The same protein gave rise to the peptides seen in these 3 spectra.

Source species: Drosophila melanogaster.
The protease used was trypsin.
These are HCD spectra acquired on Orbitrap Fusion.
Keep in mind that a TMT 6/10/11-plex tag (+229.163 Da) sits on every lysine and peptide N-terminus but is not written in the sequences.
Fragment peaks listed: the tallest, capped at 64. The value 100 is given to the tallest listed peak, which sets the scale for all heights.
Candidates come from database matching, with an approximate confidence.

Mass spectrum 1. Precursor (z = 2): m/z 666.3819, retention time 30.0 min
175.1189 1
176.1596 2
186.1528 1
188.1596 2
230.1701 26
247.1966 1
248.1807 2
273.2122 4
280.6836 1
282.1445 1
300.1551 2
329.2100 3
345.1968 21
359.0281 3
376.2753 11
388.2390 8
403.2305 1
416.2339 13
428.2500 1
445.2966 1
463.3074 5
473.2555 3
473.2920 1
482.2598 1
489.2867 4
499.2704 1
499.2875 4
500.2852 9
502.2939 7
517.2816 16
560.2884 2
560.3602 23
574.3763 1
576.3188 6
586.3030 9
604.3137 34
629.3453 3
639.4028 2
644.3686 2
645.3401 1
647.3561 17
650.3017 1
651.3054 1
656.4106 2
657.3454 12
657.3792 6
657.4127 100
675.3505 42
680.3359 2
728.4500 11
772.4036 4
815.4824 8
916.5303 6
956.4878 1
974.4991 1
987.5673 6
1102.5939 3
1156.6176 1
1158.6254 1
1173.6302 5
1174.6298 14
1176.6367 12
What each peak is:
mz,ion
376.2753,y1 +K
463.3074,y2 +S
560.3602,y3 +P
657.4127,y4 +P
329.2100,y4^2
728.4500,y5 +A
815.4824,y6 +S
916.5303,y7 +T
987.5673,y8 +A
345.1968,b1 +D
416.2339,b2 +A
517.2816,b3 +T
604.3137,b4 +S
675.3505,b5 +A
772.4036,b6 +P
956.4878,b8 +PS
445.2966,y2-H2O
639.4028,y4-H2O
499.2704,b3-H2O
586.3030,b4-H2O
657.3454,b5-H2O
388.2390,a2
489.2867,a3
576.3188,a4
647.3561,a5
657.3792,parent-H2O^2
282.1445,int(PPS)
230.1701,cleaved tag
Peptide call: DATSAPPSK
Reliability: almost certain, 99%

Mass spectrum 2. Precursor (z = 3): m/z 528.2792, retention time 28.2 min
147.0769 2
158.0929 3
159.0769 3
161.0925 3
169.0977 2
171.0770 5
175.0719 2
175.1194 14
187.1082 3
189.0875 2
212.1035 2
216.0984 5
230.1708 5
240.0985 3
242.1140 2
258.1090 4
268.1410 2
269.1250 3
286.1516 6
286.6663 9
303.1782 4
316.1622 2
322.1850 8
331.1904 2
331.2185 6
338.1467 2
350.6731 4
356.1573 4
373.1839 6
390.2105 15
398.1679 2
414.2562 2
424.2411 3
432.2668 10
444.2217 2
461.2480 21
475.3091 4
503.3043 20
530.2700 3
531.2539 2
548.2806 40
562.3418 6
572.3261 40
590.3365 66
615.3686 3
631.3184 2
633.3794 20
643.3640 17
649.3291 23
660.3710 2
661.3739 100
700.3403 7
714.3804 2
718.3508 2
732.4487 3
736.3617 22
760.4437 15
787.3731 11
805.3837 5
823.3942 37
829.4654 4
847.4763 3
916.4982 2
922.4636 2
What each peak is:
mz,ion
175.1194,y1 +R
303.1782,y2 +Q
390.2105,y3 +S
461.2480,y4 +A
548.2806,y5 +S
649.3291,y6 +T
736.3617,y7 +S
823.3942,y8 +S
922.4636,y9 +V
331.2185,b1 +T
432.2668,b2 +T
503.3043,b3 +A
590.3365,b4 +S
661.3739,b5 +A
760.4437,b6 +V
847.4763,b7 +S
158.0929,y1-NH3
286.1516,y2-NH3
373.1839,y3-NH3
444.2217,y4-NH3
530.2700,y5-H2O
531.2539,y5-NH3
631.3184,y6-H2O
316.1622,y6-H2O^2
718.3508,y7-H2O
805.3837,y8-H2O
414.2562,b2-H2O
572.3261,b4-H2O
643.3640,b5-H2O
829.4654,b7-H2O
916.4982,b8-H2O
475.3091,a3
562.3418,a4
633.3794,a5
732.4487,a6
147.0769,int(SS-CO)
159.0769,int(AS)
161.0925,int(ST-CO)
169.0977,int(VS-H2O)
171.0770,int(ST-H2O)
175.0719,int(SS)
187.1082,int(VS)
189.0875,int(ST)
216.0984,int(SQ)
230.1708,cleaved tag
Peptide call: TTASAVSSTSASQR
Reliability: almost certain, 99%

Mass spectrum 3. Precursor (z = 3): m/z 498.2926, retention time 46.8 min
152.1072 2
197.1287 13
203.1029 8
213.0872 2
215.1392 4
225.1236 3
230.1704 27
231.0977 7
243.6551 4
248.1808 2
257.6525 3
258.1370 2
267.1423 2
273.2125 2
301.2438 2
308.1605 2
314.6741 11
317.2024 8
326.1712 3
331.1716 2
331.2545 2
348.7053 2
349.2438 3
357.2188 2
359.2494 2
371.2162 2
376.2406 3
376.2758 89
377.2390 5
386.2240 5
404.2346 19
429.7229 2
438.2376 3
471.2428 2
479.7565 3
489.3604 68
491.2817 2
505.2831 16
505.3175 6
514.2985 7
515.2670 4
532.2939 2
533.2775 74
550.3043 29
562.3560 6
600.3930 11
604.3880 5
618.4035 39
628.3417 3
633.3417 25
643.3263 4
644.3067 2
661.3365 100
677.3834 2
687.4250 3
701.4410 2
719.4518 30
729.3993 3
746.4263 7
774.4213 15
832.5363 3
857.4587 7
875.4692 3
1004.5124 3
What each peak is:
mz,ion
376.2758,y1 +K
489.3604,y2 +I
618.4035,y3 +E
719.4518,y4 +T
832.5363,y5 +L
317.2024,b1 +S
404.2346,b2 +S
533.2775,b3 +E
661.3365,b4 +Q
774.4213,b5 +L
875.4692,b6 +T
1004.5124,b7 +E
359.2494,y1-NH3
600.3930,y3-H2O
701.4410,y4-H2O
386.2240,b2-H2O
515.2670,b3-H2O
643.3263,b4-H2O
644.3067,b4-NH3
857.4587,b6-H2O
376.2406,a2
505.2831,a3
633.3417,a4
746.4263,a5
197.1287,int(LT-H2O)
203.1029,int(TE-CO)
213.0872,int(TE-H2O)
215.1392,int(LT)
231.0977,int(TE)
230.1704,cleaved tag
Peptide call: SSEQLTEIK
Reliability: almost certain, 99%

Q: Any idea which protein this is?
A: Microtubule-associated protein futsch (futsch, Q9W596).